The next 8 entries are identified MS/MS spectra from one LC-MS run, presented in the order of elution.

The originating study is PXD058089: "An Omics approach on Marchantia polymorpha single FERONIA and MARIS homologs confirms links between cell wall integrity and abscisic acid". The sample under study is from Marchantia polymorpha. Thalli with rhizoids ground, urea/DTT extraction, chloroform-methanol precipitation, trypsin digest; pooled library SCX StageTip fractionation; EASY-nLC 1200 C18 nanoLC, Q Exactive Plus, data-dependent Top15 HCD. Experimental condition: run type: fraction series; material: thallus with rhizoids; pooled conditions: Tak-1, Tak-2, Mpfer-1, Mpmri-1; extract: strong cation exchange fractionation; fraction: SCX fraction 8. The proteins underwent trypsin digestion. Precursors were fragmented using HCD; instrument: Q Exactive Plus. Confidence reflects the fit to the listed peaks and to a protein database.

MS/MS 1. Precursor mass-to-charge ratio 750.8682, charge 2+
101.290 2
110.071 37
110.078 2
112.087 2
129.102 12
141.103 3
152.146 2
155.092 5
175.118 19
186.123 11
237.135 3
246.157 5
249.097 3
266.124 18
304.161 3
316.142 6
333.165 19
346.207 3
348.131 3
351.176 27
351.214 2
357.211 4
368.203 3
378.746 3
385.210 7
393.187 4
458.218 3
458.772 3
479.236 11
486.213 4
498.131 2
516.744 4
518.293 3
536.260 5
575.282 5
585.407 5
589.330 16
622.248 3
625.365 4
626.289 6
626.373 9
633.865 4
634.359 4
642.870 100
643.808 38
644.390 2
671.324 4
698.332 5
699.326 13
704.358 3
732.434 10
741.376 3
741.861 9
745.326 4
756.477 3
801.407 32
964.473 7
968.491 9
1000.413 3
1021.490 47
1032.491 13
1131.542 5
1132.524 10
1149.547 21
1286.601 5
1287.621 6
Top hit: NVHQGYPDATLER picked at isotope +1, probability 99%
Ion assignments: 175.118 y1, 304.161 y2, 518.293 y4, 589.330 y5, 704.358 y6, 801.407 y7, 964.473 y8, 1021.490 y9, 1149.547 y10, 575.282 y10²⁺, 1286.601 y11, 643.808 y11²⁺, 351.176 b3, 479.236 b4, 536.260 b5, 699.326 b6, 1131.542 y10-H2O, 1132.524 y10-NH3, 333.165 b3-H2O, 186.123 a2, 671.324 a6, 741.861 precursor-NH3²⁺, 237.135 internal-VH, 266.124 internal-HQ, 110.071 imm(H), 112.087 imm(R-NH3)

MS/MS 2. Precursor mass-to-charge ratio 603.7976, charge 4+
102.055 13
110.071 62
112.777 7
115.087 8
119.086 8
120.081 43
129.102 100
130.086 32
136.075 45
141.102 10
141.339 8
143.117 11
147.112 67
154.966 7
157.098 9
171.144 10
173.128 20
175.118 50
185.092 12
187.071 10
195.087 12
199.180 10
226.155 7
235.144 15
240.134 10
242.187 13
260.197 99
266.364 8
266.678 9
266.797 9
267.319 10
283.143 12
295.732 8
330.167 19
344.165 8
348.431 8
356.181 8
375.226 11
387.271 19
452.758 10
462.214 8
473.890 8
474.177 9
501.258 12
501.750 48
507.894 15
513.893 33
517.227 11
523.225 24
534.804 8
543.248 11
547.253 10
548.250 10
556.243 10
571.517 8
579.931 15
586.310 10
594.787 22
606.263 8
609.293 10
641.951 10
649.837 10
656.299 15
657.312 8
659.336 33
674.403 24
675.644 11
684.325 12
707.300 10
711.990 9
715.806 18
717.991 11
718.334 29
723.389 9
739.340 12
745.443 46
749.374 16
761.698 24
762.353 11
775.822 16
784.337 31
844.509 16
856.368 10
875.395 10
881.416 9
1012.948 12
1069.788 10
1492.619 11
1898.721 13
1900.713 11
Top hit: KPSDGNGEAEKDDSHVASVLDLK picked at isotope +1, probability 99%
Ion assignments: 147.112 y1, 260.197 y2, 375.226 y3, 674.403 y6, 745.443 y7, 844.509 y8, 534.804 y10²⁺, 649.837 y12²⁺, 761.698 y22³⁺, 226.155 b2, 157.098 b3²⁺, 656.299 b7, 856.368 b9, 715.806 b14²⁺, 784.337 b15²⁺, 523.225 b15³⁺, 556.243 b16³⁺, 579.931 b17³⁺, 641.951 b19³⁺, 717.991 b21³⁺, 129.102 y1-H2O, 130.086 y1-NH3, 242.187 y2-H2O, 548.250 b11-H2O²⁺, 606.263 b12-NH3²⁺, 707.300 b14-NH3²⁺, 775.822 b15-NH3²⁺, 102.055 imm(E), 110.071 imm(H)

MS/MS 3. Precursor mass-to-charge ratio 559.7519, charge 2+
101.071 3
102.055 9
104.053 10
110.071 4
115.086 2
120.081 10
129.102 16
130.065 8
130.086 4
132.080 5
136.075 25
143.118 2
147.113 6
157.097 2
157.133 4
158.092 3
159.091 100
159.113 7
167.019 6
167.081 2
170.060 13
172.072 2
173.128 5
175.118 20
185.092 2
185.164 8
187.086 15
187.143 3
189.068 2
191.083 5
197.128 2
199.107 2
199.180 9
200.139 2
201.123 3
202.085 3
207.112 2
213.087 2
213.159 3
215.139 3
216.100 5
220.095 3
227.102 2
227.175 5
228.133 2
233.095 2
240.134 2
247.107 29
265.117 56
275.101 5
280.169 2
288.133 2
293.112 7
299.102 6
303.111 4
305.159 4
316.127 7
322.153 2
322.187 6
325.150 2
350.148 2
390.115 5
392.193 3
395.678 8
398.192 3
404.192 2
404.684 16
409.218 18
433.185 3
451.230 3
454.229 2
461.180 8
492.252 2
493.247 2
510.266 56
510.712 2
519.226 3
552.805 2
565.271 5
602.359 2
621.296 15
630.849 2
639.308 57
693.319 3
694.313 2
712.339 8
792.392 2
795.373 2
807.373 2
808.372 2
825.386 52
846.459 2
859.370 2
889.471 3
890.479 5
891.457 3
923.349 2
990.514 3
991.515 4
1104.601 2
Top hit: EYWETSFR picked at isotope +1, probability 99%
Ion assignments: 175.118 y1, 322.187 y2, 409.218 y3, 510.266 y4, 639.308 y5, 825.386 y6, 293.112 b2, 158.092 y1-NH3, 305.159 y2-NH3, 392.193 y3-NH3, 492.252 y4-H2O, 621.296 y5-H2O, 807.373 y6-H2O, 404.192 y6-H2O²⁺, 404.684 y6-NH3²⁺, 275.101 b2-H2O, 461.180 b3-H2O, 102.055 a1, 265.117 a2, 288.133 internal-WE-CO, 316.127 internal-WE, 322.153 internal-YW-CO, 350.148 internal-YW, 120.081 imm(F), 136.075 imm(Y), 159.091 imm(W), 808.372 y6-H2O+i

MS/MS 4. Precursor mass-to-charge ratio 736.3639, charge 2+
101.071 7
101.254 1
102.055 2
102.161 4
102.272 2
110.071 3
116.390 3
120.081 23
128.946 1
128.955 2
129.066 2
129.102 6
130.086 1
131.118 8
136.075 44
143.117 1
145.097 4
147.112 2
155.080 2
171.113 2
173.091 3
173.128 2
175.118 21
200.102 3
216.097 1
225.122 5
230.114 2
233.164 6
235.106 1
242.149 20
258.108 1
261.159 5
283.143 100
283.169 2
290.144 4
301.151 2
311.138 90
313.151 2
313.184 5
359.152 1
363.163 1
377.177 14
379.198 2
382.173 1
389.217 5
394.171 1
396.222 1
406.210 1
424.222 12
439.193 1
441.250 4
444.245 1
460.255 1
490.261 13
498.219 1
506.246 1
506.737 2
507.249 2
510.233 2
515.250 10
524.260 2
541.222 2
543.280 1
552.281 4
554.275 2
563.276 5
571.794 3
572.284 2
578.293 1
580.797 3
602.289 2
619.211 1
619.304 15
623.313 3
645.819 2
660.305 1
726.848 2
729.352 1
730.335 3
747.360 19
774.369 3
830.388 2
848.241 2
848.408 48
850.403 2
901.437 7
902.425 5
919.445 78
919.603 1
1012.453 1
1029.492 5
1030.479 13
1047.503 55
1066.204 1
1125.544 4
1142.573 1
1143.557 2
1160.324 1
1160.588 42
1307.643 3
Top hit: YFLQATQELSDR picked at isotope +1, probability 99%
Ion assignments: 175.118 y1, 290.144 y2, 377.177 y3, 490.261 y4, 619.304 y5, 747.360 y6, 848.408 y7, 919.445 y8, 1047.503 y9, 524.260 y9²⁺, 1160.588 y10, 580.797 y10²⁺, 311.138 b2, 424.222 b3, 552.281 b4, 623.313 b5, 729.352 y6-H2O, 730.335 y6-NH3, 901.437 y8-H2O, 902.425 y8-NH3, 1029.492 y9-H2O, 1030.479 y9-NH3, 515.250 y9-H2O²⁺, 1142.573 y10-H2O, 1143.557 y10-NH3, 571.794 y10-H2O²⁺, 572.284 y10-NH3²⁺, 645.819 y11-NH3²⁺, 406.210 b3-H2O, 283.143 a2, 145.097 internal-AT-CO, 155.080 internal-AT-H2O, 173.091 internal-AT, 200.102 internal-QA, 230.114 internal-TQ, 233.164 internal-FL-CO, 242.149 internal-LQ, 258.108 internal-QE, 261.159 internal-FL, 301.151 internal-QAT, 313.184 internal-LQA, 359.152 internal-TQE, 389.217 internal-FLQ, 460.255 internal-FLQA, 101.071 imm(Q), 102.055 imm(E), 120.081 imm(F), 136.075 imm(Y)

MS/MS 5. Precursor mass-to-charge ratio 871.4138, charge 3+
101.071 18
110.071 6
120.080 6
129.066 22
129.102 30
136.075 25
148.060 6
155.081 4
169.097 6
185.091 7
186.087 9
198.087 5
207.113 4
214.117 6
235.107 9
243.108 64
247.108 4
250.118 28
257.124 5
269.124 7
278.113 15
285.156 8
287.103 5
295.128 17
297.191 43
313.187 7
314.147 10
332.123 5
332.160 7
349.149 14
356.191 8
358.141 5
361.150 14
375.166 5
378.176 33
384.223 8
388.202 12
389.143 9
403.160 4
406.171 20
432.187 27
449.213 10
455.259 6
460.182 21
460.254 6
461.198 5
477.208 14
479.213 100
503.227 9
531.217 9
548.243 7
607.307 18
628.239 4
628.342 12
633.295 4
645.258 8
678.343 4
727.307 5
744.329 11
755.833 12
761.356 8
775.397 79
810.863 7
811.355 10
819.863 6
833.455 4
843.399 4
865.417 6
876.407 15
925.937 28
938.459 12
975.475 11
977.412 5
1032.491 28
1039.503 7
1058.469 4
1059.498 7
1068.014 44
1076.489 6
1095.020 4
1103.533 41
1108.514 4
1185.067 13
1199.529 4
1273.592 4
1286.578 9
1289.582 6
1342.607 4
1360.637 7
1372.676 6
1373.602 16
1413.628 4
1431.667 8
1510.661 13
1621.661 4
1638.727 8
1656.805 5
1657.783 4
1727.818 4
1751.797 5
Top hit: GANYAANVVIQHSSC[Carbamidomethyl]TYPAKPSFE picked at isotope +1, probability 99%
Ion assignments: 148.060 y1, 295.128 y2, 479.213 y4, 607.307 y5, 678.343 y6, 775.397 y7, 388.202 y7²⁺, 938.459 y8, 1039.503 y9, 1199.529 y10, 1286.578 y11, 1373.602 y12, 1510.661 y13, 755.833 y13²⁺, 1638.727 y14, 819.863 y14²⁺, 1751.797 y15, 876.407 y15²⁺, 925.937 y16²⁺, 975.475 y17²⁺, 1032.491 y18²⁺, 1068.014 y19²⁺, 1103.533 y20²⁺, 1185.067 y21²⁺, 129.066 b2, 243.108 b3, 406.171 b4, 477.208 b5, 548.243 b6, 761.356 b8, 461.198 y4-H2O, 810.863 y14-H2O²⁺, 811.355 y14-NH3²⁺, 1059.498 y19-NH3²⁺, 1095.020 y20-NH3²⁺, 389.143 b4-NH3, 460.182 b5-NH3, 531.217 b6-NH3, 645.258 b7-NH3, 744.329 b8-NH3, 843.399 b9-NH3, 101.071 a2, 378.176 a4, 449.213 a5, 169.097 internal-PA, 185.091 internal-PS, 186.087 internal-AN, 207.113 internal-YA-CO, 214.117 internal-NV, 235.107 internal-YA, 250.118 internal-NY-CO, 257.124 internal-AAN, 278.113 internal-NY, 285.156 internal-ANV, 297.191 internal-PAK, 313.187 internal-NVV, 332.160 internal-YPA, 349.149 internal-ANY, 356.191 internal-AANV, 384.223 internal-ANVV, 460.254 internal-YPAK, 628.342 internal-PAKPSF, 110.071 imm(H), 120.080 imm(F), 136.075 imm(Y)

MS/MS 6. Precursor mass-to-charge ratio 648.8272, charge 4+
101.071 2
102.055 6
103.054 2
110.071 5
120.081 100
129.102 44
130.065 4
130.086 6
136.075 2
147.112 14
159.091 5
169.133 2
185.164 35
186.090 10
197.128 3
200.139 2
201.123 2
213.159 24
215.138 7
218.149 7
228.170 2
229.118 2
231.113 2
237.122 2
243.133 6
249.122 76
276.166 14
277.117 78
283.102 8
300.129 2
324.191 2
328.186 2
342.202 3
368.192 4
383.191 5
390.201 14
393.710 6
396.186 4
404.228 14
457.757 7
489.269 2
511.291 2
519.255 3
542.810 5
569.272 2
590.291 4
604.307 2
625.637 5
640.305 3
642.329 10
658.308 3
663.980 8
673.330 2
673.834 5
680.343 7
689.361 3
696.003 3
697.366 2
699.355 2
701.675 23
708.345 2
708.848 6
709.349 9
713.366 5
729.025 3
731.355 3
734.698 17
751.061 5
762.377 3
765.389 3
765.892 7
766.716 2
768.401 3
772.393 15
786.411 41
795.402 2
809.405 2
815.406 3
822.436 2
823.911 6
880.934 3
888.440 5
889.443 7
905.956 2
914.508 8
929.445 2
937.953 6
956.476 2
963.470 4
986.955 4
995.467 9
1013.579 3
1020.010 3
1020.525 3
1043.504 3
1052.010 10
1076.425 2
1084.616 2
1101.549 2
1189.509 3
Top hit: FEIVLDNNGKDM[Oxidation]DAVKPVADWAK picked at isotope +1, probability 99%
Ion assignments: 147.112 y1, 218.149 y2, 404.228 y3, 519.255 y4, 590.291 y5, 689.361 y6, 786.411 y7, 393.710 y7²⁺, 914.508 y8, 457.757 y8²⁺, 1013.579 y9, 1084.616 y10, 542.810 y10²⁺, 673.834 y12²⁺, 731.355 y13²⁺, 795.402 y14²⁺, 823.911 y15²⁺, 880.934 y16²⁺, 937.953 y17²⁺, 625.637 y17³⁺, 995.467 y18²⁺, 663.980 y18³⁺, 1052.010 y19²⁺, 701.675 y19³⁺, 1101.549 y20²⁺, 734.698 y20³⁺, 772.393 y21³⁺, 815.406 y22³⁺, 277.117 b2, 390.201 b3, 489.269 b4, 129.102 y1-H2O, 130.086 y1-NH3, 200.139 y2-H2O, 201.123 y2-NH3, 768.401 y7-H2O, 699.355 y13-CH4SO²⁺, 905.956 y17-CH4SO²⁺, 929.445 y17-NH3²⁺, 963.470 y18-CH4SO²⁺, 986.955 y18-NH3²⁺, 1020.010 y19-CH4SO²⁺, 1043.504 y19-NH3²⁺, 249.122 a2, 169.133 internal-PV-CO, 185.164 internal-IV-CO, 197.128 internal-PV, 213.159 internal-IV, 215.138 internal-EI-CO, 228.170 internal-VK, 229.118 internal-LD, 243.133 internal-EI, 324.191 internal-EIV-H2O, 328.186 internal-VLD, 342.202 internal-EIV, 383.191 internal-PVAD, 569.272 internal-PVADW, 640.305 internal-PVADWA, 102.055 imm(E), 120.081 imm(F), 159.091 imm(W)

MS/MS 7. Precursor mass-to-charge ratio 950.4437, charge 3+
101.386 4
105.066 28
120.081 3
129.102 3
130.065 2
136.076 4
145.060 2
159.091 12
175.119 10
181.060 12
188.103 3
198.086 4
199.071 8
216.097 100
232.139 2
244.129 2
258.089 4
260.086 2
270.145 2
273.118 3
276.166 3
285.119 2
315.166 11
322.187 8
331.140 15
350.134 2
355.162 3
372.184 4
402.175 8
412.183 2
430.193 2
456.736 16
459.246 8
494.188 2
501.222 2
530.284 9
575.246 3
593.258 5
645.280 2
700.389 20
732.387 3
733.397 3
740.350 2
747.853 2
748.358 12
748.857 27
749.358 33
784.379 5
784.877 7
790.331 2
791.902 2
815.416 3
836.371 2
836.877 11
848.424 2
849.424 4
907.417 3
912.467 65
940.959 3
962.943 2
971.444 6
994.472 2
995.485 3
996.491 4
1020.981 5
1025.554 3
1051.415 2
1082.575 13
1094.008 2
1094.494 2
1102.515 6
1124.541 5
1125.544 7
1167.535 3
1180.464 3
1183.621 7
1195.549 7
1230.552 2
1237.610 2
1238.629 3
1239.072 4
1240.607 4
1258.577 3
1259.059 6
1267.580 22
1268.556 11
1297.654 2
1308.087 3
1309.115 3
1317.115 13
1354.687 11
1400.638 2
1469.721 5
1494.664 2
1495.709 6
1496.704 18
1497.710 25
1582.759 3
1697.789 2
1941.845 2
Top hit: SQVGSGEYVEDDLDGNTGLPDGLAHFR picked at isotope +1, probability 99%
Ion assignments: 175.119 y1, 322.187 y2, 459.246 y3, 530.284 y4, 700.389 y6, 815.416 y7, 912.467 y8, 456.736 y8²⁺, 1025.554 y9, 1082.575 y10, 1183.621 y11, 1297.654 y12, 1354.687 y13, 1469.721 y14, 791.902 y15²⁺, 849.424 y16²⁺, 971.444 y18²⁺, 1020.981 y19²⁺, 1102.515 y20²⁺, 1195.549 y22²⁺, 1239.072 y23²⁺, 1267.580 y24²⁺, 1317.115 y25²⁺, 216.097 b2, 315.166 b3, 372.184 b4, 645.280 b7, 907.417 b9, 962.943 y18-NH3²⁺, 1094.008 y20-NH3²⁺, 1230.552 y23-NH3²⁺, 1258.577 y24-H2O²⁺, 1259.059 y24-NH3²⁺, 198.086 b2-H2O, 199.071 b2-NH3, 355.162 b4-NH3, 790.331 b8-H2O, 188.103 a2, 145.060 internal-GS, 244.129 internal-VGS, 273.118 internal-GNT, 350.134 internal-GEY, 120.081 imm(F), 136.076 imm(Y)

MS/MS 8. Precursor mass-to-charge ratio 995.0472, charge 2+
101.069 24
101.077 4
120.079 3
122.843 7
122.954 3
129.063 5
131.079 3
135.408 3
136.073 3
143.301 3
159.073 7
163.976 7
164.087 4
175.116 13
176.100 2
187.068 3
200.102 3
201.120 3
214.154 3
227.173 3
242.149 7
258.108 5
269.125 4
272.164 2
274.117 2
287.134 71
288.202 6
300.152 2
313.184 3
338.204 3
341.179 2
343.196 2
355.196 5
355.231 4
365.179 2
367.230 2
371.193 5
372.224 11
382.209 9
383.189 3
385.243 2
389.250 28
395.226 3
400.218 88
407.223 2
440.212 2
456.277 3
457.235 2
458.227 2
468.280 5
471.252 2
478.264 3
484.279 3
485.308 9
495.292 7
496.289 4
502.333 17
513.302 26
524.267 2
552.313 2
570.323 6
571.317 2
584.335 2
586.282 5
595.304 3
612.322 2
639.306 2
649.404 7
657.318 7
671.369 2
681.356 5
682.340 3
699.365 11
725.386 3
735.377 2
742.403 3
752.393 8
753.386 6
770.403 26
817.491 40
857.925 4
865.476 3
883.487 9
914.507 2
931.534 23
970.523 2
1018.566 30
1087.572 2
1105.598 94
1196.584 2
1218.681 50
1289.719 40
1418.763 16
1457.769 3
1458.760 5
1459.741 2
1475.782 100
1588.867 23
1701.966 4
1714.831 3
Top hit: SAQLIGEAISSNPAFITLR picked at isotope +1, probability 99%
Ion assignments: 175.116 y1, 288.202 y2, 389.250 y3, 502.333 y4, 649.404 y5, 817.491 y7, 931.534 y8, 1018.566 y9, 1105.598 y10, 1218.681 y11, 1289.719 y12, 1418.763 y13, 1475.782 y14, 1588.867 y15, 159.073 b2, 287.134 b3, 400.218 b4, 513.302 b5, 570.323 b6, 699.365 b7, 770.403 b8, 883.487 b9, 970.523 b10, 372.224 y3-NH3, 485.308 y4-NH3, 914.507 y8-NH3, 1457.769 y14-H2O, 1458.760 y14-NH3, 269.125 b3-H2O, 382.209 b4-H2O, 383.189 b4-NH3, 495.292 b5-H2O, 552.313 b6-H2O, 681.356 b7-H2O, 682.340 b7-NH3, 752.393 b8-H2O, 865.476 b9-H2O, 131.079 a2, 671.369 a7, 742.403 a8, 200.102 internal-AQ, 214.154 internal-QL-CO, 227.173 internal-LI, 242.149 internal-QL, 258.108 internal-GEA, 300.152 internal-IGE, 313.184 internal-AQL, 355.231 internal-QLI, 371.193 internal-IGEA, 101.069 imm(Q), 120.079 imm(F)